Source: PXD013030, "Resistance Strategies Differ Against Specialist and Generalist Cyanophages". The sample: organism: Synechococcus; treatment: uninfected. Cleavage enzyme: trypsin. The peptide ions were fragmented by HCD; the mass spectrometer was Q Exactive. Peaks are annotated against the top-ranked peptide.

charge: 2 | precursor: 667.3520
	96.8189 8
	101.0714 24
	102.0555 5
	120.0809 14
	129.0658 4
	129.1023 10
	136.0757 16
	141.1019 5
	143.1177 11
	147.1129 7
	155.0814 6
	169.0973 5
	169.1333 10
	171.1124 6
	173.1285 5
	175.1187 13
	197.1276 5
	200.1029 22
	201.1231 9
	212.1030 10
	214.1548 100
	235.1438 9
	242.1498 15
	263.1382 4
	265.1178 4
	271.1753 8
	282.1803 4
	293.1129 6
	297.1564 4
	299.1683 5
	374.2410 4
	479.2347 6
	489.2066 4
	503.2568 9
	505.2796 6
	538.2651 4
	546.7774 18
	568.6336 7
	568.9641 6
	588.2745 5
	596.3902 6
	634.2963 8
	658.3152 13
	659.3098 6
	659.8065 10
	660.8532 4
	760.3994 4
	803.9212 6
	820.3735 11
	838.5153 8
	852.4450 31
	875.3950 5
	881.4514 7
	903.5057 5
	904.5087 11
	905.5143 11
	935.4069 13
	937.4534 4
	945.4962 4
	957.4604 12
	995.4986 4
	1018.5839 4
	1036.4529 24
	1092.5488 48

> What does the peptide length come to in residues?
It contains 12 residues.

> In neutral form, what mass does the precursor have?
1332.689 Da, the result of (m/z minus 1.00728) times 2.

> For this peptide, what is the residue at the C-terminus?
Lysine, i.e. K.

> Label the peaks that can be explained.
y1 +K at 147.1129, y4 +GVA at 374.2410, y5 +M at 505.2796, y8 +YNV at 881.4514, y9 +N at 995.4986, y10 +P at 1092.5488, y10²⁺ at 546.7774, b1 +[Carbamidomethyl]-A at 129.0658, b2 +I at 242.1498, y1-H2O at 129.1023, y2-NH3 at 201.1231, y10-NH3²⁺ at 538.2651, a1 at 101.0714, a2 at 214.1548, internal PNYN at 489.2066, internal PNYNV at 588.2745, immonium Y at 136.0757

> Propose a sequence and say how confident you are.
[Carbamidomethyl]-AIPNYNVMGVAK, probability 0.85; alternatively something unlisted, probability 0.15